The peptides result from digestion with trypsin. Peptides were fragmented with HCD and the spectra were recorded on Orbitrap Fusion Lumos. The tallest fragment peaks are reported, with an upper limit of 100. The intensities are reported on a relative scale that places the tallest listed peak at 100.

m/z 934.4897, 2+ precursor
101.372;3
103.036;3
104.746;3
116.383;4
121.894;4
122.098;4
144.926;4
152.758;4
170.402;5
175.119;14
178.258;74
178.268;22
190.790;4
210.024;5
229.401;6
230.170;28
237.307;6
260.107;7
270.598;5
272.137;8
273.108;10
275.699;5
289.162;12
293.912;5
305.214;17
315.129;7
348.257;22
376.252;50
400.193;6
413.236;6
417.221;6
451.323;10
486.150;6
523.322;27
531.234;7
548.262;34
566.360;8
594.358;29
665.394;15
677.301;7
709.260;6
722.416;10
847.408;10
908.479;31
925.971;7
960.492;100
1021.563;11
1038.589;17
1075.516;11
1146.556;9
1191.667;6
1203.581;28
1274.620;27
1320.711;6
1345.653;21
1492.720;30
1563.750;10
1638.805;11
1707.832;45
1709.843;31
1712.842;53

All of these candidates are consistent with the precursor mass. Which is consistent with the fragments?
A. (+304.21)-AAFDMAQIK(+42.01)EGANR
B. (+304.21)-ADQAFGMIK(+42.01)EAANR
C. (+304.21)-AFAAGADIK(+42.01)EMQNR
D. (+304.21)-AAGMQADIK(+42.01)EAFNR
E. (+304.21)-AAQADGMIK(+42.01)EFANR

C. Matches (b and y ions) = 7 for A, 4 for B, 22 for C, 4 for D and 4 for E.

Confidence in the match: good
Annotated peaks:
y1 175.119
y2 289.162
y3 417.221
y4 548.262
y5 677.301
y6 847.408
y7 960.492
y8 1075.516
y9 1146.556
y10 1203.581
y11 1274.620
y12 1345.653
y13 1492.720
b1 376.252
b2 523.322
b3 594.358
b4 665.394
b5 722.416
b7 908.479
b8 1021.563
b9 1191.667
b10 1320.711
y2-NH3 272.137
y3-NH3 400.193
y4-NH3 531.234
a1 348.257
a3 566.360
p-NH3++ 925.971
internal-MQ 260.107
internal-AGAD 315.129
cleaved tag 305.214